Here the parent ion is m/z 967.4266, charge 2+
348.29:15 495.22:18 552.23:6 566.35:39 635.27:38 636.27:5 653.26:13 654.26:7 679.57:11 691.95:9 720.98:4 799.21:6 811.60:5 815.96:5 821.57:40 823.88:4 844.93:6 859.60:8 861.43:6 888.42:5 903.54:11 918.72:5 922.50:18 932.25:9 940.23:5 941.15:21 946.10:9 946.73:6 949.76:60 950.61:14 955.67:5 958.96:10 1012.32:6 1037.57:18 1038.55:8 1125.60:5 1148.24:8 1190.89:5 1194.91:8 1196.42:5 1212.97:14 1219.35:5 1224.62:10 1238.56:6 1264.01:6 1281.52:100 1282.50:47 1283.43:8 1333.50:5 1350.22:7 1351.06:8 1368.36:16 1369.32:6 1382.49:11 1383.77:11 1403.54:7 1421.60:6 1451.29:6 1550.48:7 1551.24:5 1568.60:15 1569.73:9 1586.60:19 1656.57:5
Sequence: EYSGDTPFDNEIAFSNK
Probability correct: 99%
Other candidates: none
Calculated monoisotopic mass: 1932.8378 Da | Precursor mass error: +0.5 ppm | Observed mass: 1932.839 Da
Fragment annotation: y3 at 348.29 | y4 at 495.22 | b5 at 552.23 | y5 at 566.35 | b6-H2O at 635.27 | b6-H2O isotope at 636.27 | b6 at 653.26 | b6 isotope at 654.26 | y6 at 679.57 | y12++ at 691.95 | y15++ at 821.57 | y8 at 922.50 | b9 at 1012.32 | y9 at 1037.57 | y9 isotope at 1038.55 | b11-NH3 at 1238.56 | y11 at 1281.52 | y11 isotope at 1282.50 | b12 at 1368.36 | b12 isotope at 1369.32 | y12 at 1382.49 | b13-H2O at 1421.60 | b14-H2O at 1568.60 | b14 at 1586.60 | b15-NH3 at 1656.57

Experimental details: Species listed for the study: Bathymodiolus thermophilus and Bathymodiolus azoricus. Conditions of this sample: material: gill tissue. For digestion, trypsin was used. Expect fragment mass errors of up to 0.5 m/z.